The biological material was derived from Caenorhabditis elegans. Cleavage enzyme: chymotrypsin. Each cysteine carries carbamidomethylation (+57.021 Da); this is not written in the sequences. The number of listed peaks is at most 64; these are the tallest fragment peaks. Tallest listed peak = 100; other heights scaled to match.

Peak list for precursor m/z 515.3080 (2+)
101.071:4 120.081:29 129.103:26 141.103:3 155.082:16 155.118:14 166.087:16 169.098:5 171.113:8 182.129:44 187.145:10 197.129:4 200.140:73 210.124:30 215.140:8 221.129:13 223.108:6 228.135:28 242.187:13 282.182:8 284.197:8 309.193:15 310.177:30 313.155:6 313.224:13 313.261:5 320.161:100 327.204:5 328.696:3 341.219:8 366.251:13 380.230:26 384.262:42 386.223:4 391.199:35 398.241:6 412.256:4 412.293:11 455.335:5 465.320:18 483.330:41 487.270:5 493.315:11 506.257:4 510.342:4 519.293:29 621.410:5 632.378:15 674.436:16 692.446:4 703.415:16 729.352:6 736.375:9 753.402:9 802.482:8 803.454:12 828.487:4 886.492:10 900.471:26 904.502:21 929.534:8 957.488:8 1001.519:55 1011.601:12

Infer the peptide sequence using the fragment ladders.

The precursor at m/z 515.3080 with charge 2+ has a neutral mass of 1028.601 Da.

We read the y series from the C-terminus, starting from water plus a proton (19.018):
y1 166.087: +147.069 = F
y2 223.108: +57.021 = G
y3 320.161: +97.053 = P
y4 391.199: +71.038 = A
y5 519.293: +128.094 = K
y6 632.378: +113.085 = L/I
y7 703.415: +71.037 = A
y8 802.482: +99.067 = V
Gap from the last y ion to MH+: 227.13 = a gap that could be A + R, or L/I + N, or Q + V

b ladder, starting at 1.007 for a proton, read from the N-terminus:
b2 228.135: +227.128 = a gap that could be A + R, or L/I + N, or Q + V
b3 327.204: +99.069 = V
b4 398.241: +71.037 = A

These steps get as far as <227.128>VALKAPGF, leaving the gaps open. L = Leu or Ile.

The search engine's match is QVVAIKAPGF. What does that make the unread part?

QV weighs 227.127, for the gap of 227.128.
Calculated mass 1028.602 Da; observed 1028.601 Da.

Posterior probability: 99%
Peaks accounted for: 166.09: y1 | 223.11: y2 | 320.16: y3 | 391.20: y4 | 519.29: y5 | 632.38: y6 | 703.42: y7 | 802.48: y8 | 228.14: b2 | 327.20: b3 | 398.24: b4 | 210.12: b2-H2O | 309.19: b3-H2O | 310.18: b3-NH3 | 380.23: b4-H2O | 493.32: b5-H2O | 621.41: b6-H2O | 692.45: b7-H2O | 101.07: a1 | 200.14: a2 | 141.10: int(AP-CO) | 155.08: int(PG) | 169.10: int(AP) | 171.11: int(VA) | 242.19: int(IK) | 284.20: int(VAI) | 313.22: int(AIK) | 384.26: int(AIKA) | 412.29: int(VAIK) | 120.08: imm(F)